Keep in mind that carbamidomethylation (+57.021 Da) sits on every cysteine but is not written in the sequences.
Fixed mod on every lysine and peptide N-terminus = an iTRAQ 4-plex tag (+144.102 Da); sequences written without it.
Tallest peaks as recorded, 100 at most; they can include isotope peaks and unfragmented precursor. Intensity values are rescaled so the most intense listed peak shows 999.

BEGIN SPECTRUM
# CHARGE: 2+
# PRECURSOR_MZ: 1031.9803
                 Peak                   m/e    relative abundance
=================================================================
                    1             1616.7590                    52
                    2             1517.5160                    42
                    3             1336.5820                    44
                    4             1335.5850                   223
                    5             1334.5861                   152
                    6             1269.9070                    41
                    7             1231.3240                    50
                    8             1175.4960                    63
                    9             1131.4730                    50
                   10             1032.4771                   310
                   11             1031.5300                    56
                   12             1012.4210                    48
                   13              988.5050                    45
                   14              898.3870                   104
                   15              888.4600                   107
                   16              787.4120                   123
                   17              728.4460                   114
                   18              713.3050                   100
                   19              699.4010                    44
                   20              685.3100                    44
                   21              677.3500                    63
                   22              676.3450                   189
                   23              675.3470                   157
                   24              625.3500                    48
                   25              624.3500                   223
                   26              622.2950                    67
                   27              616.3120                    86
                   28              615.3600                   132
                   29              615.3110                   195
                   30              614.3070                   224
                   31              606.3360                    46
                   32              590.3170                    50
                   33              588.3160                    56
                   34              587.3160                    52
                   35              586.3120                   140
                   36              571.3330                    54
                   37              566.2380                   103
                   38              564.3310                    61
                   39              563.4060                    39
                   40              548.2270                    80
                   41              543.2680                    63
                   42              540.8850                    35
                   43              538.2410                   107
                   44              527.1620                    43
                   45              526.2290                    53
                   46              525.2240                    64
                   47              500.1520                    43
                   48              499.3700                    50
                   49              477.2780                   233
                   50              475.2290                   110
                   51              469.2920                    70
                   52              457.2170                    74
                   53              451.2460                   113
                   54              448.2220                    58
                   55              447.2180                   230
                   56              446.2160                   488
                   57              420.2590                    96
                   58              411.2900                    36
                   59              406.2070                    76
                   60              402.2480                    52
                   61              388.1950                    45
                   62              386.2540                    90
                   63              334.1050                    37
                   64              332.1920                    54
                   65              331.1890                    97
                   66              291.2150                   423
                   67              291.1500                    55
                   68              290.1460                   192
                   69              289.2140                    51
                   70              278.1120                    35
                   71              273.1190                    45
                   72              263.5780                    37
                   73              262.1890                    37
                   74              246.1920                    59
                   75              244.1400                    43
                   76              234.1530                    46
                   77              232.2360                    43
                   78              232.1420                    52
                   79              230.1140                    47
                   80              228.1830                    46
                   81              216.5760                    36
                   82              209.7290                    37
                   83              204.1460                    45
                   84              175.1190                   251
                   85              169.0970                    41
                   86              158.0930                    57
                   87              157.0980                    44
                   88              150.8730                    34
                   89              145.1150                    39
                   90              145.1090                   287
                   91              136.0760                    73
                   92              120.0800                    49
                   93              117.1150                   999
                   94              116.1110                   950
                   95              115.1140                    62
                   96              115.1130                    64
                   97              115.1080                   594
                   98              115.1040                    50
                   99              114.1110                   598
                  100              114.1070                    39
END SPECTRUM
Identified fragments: 291.2150 (y1), 420.2590 (y2), 477.2780 (y3), 624.3500 (y4), 787.4120 (y5), 888.4600 (y6), 232.1420 (b1), 406.2070 (b3), 566.2380 (b4), 713.3050 (b5), 898.3870 (b7), 1012.4210 (b8), 1175.4960 (b9), 402.2480 (y2-H2O), 606.3360 (y4-H2O), 388.1950 (b3-H2O), 548.2270 (b4-H2O), 204.1460 (a1), 538.2410 (a4), 685.3100 (a5), 120.0800 (immonium F), 136.0760 (immonium Y), 145.1090 (tag ion), 114.1070 (reporter ion), 114.1110 (reporter ion), 115.1040 (reporter ion), 115.1080 (reporter ion), 115.1130 (reporter ion), 115.1140 (reporter ion), 116.1110 (reporter ion), 117.1150 (reporter ion), 625.3500 (y4 iso1)
Rank 1: SSSCFGQNYTYFGEK - fairly confident, 90%
Mods: only the fixed ones; Elemental formula: C86[13C]6H131N21[15N]2O29S; Monoisotopic mass: 2061.9346 Da; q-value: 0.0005; Organism: Mus musculus

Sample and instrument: Sampled organism(s): Mus musculus. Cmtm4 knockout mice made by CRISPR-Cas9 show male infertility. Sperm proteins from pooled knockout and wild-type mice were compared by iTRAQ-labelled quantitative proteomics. Conditions of this sample: material: sperm; itraq mix: Cmtm4 knockout and wild type. Proteolysis: trypsin. Acquired on Q Exactive.